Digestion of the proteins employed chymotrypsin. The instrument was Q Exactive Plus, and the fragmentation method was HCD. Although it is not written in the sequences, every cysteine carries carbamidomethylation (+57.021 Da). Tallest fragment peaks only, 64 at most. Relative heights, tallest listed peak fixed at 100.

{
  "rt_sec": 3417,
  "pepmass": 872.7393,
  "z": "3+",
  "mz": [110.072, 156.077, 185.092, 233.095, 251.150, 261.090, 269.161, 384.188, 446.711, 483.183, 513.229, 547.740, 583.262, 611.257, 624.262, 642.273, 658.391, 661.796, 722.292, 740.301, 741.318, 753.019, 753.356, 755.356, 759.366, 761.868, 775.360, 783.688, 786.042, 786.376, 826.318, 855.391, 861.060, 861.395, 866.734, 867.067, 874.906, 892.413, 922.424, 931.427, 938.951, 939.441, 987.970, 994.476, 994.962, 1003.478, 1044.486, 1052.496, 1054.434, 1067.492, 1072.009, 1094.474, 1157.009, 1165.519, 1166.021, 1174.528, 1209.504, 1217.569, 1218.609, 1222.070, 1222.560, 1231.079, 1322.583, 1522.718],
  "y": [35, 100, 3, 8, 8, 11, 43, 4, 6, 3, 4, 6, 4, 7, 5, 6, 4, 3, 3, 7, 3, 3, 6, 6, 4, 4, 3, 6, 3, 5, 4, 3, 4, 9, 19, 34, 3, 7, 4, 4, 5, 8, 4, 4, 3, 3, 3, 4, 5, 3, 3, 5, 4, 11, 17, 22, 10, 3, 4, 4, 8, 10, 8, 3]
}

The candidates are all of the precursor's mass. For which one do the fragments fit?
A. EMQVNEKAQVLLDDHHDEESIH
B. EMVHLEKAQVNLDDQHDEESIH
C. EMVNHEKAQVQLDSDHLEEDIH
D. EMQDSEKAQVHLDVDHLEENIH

Option C. How many b and y ions does each candidate match? 5 for A, 6 for B, 29 for C and 5 for D.

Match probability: 99%
Fragment matches: 156.08: y1, 269.16: y2, 110.07: immonium H, 867.07: parent-NH3^3, 1174.53: b20^2, 866.73: parent-H2O^3, 1166.02: b20-NH3^2, 1165.52: b20-H2O^2, 261.09: b2, 1209.50: y10, 251.15: y2-H2O, 939.44: b8, 233.10: a2, 1322.58: y11, 1222.56: b21-NH3^2, 740.30: b6, 892.41: y7, 611.26: b5, 753.36: b13-NH3^2, 755.36: y6, 642.27: y5, 547.74: y9^2, 446.71: y7^2, 624.26: y5-H2O, 938.95: y16^2, 1094.47: y9, 786.38: y20^3 isotope, 1222.07: b21-H2O^2, 513.23: y4, 931.43: b16^2, 384.19: y3, 1052.50: b18^2, 987.97: b17^2, 583.26: a5, 761.87: b13^2, 994.48: y17-H2O^2, 1067.49: b9, 753.02: y19^3, 994.96: y17-NH3^2, 1003.48: y17^2, 775.36: y13^2, 874.91: y15^2, 722.29: b6-H2O, 1072.01: y18^2, 661.80: y11^2, 1522.72: b13, 786.04: y20^3